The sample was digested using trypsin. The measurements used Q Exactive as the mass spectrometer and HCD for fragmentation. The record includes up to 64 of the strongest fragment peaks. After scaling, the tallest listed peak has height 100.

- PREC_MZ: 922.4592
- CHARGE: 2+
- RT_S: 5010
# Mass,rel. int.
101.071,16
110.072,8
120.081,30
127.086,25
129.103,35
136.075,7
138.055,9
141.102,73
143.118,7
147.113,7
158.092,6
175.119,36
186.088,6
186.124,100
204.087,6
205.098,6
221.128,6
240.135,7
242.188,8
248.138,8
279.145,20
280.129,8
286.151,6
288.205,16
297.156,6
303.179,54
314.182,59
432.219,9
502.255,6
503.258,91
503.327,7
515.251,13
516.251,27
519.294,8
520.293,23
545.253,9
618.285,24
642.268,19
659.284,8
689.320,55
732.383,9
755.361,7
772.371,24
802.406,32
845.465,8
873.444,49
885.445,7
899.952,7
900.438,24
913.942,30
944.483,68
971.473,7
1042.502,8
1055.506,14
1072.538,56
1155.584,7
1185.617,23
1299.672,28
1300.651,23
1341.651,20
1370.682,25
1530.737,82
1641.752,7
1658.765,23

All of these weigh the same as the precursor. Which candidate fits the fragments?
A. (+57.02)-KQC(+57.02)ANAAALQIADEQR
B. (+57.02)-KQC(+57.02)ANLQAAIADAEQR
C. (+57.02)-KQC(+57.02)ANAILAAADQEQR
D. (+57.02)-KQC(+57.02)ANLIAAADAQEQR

The answer is B.

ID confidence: 90%
Fragment matches: 186.12 (b1) | 503.26 (y4) | 1530.74 (y14) | 944.48 (y9) | 314.18 (b2) | 1072.54 (y10) | 689.32 (y6) | 303.18 (y2) | 873.44 (y8) | 175.12 (y1) | 802.41 (y7) | 913.94 (precursor-NH3++) | 1299.67 (y12) | 1370.68 (y13) | 900.44 (b7) | 618.29 (y5) | 772.37 (b6) | 1185.62 (y11) | 1658.77 (y15) | 1341.65 (b12) | 642.27 (b5-NH3) | 101.07 (Imm-Q) | 1055.51 (y10-NH3) | 545.25 (b4) | 432.22 (y3) | 1042.50 (b9) | 659.28 (b5) | 1155.58 (b10) | 1641.75 (y15-NH3) | 971.47 (b8) | 755.36 (b6-NH3) | 186.09 (int AN) | 297.16 (b2-NH3) | 286.15 (y2-NH3) | 158.09 (y1-NH3)